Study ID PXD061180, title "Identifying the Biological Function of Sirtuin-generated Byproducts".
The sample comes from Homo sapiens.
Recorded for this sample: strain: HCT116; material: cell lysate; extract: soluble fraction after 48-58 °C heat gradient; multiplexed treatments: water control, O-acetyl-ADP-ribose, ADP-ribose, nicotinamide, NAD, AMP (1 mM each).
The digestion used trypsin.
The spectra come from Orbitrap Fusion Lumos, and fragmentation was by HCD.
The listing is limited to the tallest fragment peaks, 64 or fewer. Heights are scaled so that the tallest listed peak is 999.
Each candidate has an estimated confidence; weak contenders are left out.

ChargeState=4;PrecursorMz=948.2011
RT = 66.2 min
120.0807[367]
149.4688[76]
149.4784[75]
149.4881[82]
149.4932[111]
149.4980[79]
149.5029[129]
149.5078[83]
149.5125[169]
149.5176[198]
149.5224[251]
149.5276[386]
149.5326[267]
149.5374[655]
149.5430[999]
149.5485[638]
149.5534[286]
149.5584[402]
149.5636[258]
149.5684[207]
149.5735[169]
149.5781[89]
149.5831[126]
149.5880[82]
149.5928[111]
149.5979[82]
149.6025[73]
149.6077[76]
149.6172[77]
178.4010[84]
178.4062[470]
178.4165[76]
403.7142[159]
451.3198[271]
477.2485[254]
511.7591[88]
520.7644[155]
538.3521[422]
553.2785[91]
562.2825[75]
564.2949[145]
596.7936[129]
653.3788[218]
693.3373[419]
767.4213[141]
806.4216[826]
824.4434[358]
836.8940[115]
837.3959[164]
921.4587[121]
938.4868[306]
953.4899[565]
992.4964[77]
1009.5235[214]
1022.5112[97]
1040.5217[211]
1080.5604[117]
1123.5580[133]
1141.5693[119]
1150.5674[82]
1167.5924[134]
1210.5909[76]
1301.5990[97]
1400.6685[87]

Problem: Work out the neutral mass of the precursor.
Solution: Using (m/z − 1.00728) × 4, the mass is 3788.775 Da.

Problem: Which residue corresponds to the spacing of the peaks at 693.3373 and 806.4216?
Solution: Gap 113.0843: leucine or isoleucine (L/I), residue mass 113.0841.

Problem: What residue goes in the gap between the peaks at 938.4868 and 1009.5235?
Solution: The gap is 71.0367, which matches alanine (A), residue mass 71.0371.

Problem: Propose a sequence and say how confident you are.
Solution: [TMTpro]-GSDELFSTC[Carbamidomethyl]VTNGPFIM[Oxidation]SSNSASAANGNDSK[TMTpro] (99%)

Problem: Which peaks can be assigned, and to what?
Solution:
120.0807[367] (immonium F)
149.4688[76] (unassigned)
149.4784[75] (unassigned)
149.4881[82] (unassigned)
149.4932[111] (unassigned)
149.4980[79] (unassigned)
149.5029[129] (unassigned)
149.5078[83] (unassigned)
149.5125[169] (unassigned)
149.5176[198] (unassigned)
149.5224[251] (unassigned)
149.5276[386] (unassigned)
149.5326[267] (unassigned)
149.5374[655] (unassigned)
149.5430[999] (unassigned)
149.5485[638] (unassigned)
149.5534[286] (unassigned)
149.5584[402] (unassigned)
149.5636[258] (unassigned)
149.5684[207] (unassigned)
149.5735[169] (unassigned)
149.5781[89] (unassigned)
149.5831[126] (unassigned)
149.5880[82] (unassigned)
149.5928[111] (unassigned)
149.5979[82] (unassigned)
149.6025[73] (unassigned)
149.6077[76] (unassigned)
149.6172[77] (unassigned)
178.4010[84] (unassigned)
178.4062[470] (unassigned)
178.4165[76] (unassigned)
403.7142[159] (unassigned)
451.3198[271] (y_1+)
477.2485[254] (unassigned)
511.7591[88] (unassigned)
520.7644[155] (unassigned)
538.3521[422] (y_2+)
553.2785[91] (unassigned)
562.2825[75] (unassigned)
564.2949[145] (b_3+)
596.7936[129] (unassigned)
653.3788[218] (y_3+)
693.3373[419] (b_4+)
767.4213[141] (y_4+)
806.4216[826] (b_5+)
824.4434[358] (y_5+)
836.8940[115] (unassigned)
837.3959[164] (unassigned)
921.4587[121] (y_6-NH3+)
938.4868[306] (y_6+)
953.4899[565] (b_6+)
992.4964[77] (y_7-NH3+)
1009.5235[214] (y_7+)
1022.5112[97] (b_7-H2O+)
1040.5217[211] (b_7+)
1080.5604[117] (y_8+)
1123.5580[133] (b_8-H2O+)
1141.5693[119] (b_8+)
1150.5674[82] (y_9-NH3+)
1167.5924[134] (y_9+)
1210.5909[76] (unassigned)
1301.5990[97] (b_9+)
1400.6685[87] (b_10+)

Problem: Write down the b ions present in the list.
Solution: b3, b4, b5, b6, b7, b8, b9 and b10.

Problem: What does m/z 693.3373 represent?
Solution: At m/z 693.3373: b_4+, corresponding to the first 4 residues (GSDE), charge 1+.